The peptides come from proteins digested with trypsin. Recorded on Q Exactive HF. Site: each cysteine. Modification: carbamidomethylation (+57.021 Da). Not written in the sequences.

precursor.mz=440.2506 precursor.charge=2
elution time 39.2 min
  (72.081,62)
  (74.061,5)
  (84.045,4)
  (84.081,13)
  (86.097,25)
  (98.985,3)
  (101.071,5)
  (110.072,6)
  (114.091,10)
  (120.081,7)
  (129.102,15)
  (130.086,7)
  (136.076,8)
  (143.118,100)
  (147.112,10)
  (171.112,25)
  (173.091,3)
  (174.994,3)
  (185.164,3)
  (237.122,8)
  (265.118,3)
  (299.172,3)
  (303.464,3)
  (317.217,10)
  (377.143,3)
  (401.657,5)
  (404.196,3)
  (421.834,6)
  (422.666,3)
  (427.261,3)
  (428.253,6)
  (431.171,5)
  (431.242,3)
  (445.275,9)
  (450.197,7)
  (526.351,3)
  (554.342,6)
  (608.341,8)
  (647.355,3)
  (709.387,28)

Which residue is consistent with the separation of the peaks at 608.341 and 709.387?
The distance between the peaks is 101.046, which fits the residue mass of threonine (T), 101.048.

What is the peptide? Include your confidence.
AVTYQGIK (confident)

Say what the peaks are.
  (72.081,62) imm. V
  (74.061,5) imm. T
  (84.045,4) imm. Q-NH3
  (84.081,13) imm. K-NH3
  (86.097,25) imm. L/I
  (98.985,3) ?
  (101.071,5) imm. Q
  (110.072,6) ?
  (114.091,10) ?
  (120.081,7) ?
  (129.102,15) y1-H2O
  (130.086,7) y1-NH3
  (136.076,8) imm. Y
  (143.118,100) a2
  (147.112,10) y1
  (171.112,25) b2
  (173.091,3) ?
  (174.994,3) ?
  (185.164,3) ?
  (237.122,8) int TY-CO
  (265.118,3) int TY
  (299.172,3) int QGI
  (303.464,3) ?
  (317.217,10) y3
  (377.143,3) ?
  (401.657,5) ?
  (404.196,3) ?
  (421.834,6) ?
  (422.666,3) ?
  (427.261,3) ?
  (428.253,6) y4-NH3
  (431.171,5) ?
  (431.242,3) parent-H2O^2+
  (445.275,9) y4
  (450.197,7) int TYQG
  (526.351,3) ?
  (554.342,6) ?
  (608.341,8) y5
  (647.355,3) ?
  (709.387,28) y6

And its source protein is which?
Probable NAD alcohol dehydrogenase (BATR1942_01965, A0ABN3Z5W8), residues 3 to 10.

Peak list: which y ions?
y1, y3, y4, y5 and y6.

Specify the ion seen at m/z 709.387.
m/z 709.387 represents y6, namely the last 6 residues (TYQGIK), charge 1+.

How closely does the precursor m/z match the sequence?
Calculated m/z 440.2504 implies an error of +0.5 ppm.